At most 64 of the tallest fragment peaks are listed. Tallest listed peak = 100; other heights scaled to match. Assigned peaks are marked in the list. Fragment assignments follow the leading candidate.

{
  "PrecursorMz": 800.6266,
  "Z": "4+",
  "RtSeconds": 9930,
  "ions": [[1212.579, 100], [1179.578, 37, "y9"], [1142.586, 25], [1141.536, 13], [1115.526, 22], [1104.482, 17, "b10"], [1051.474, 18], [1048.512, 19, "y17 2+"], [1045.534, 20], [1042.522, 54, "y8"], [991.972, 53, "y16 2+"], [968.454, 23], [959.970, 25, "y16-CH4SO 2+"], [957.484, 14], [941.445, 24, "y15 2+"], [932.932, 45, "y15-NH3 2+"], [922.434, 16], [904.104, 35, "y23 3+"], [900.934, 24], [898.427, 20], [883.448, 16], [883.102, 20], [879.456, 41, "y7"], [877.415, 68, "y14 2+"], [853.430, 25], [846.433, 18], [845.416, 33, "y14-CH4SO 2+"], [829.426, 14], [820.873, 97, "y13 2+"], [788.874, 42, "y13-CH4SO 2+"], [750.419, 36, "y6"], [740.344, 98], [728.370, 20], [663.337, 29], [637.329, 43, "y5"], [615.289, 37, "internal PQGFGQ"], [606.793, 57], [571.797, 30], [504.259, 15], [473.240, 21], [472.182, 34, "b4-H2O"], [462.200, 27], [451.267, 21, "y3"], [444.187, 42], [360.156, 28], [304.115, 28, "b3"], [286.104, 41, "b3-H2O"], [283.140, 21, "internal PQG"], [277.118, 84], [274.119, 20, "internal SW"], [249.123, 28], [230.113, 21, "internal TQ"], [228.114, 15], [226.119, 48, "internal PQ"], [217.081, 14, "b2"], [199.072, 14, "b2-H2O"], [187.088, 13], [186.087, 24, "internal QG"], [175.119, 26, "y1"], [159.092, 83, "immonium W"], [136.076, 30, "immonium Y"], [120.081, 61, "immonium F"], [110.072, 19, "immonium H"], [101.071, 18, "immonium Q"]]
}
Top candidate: ESSWPQGFGQLTQLGM(+15.99)EQHYELGEYIR
Certainty: almost certain
Modified residues: oxidation on M16
Calculated mass: 3198.4717 Da
Mass error: +1.8 ppm
Protein: Prostatic acid phosphatase (ACP3, P15309)
Residues: 60-86
Species: Homo sapiens
Measured neutral mass: 3198.477 Da

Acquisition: organism=Homo sapiens. Recorded for this sample: material: FFPE prostate tissue; extract: whole cell protein extract; method: super-SILAC spike-in, SAX fractionation, Q Exactive. Digest: trypsin. Ions fragmented via HCD.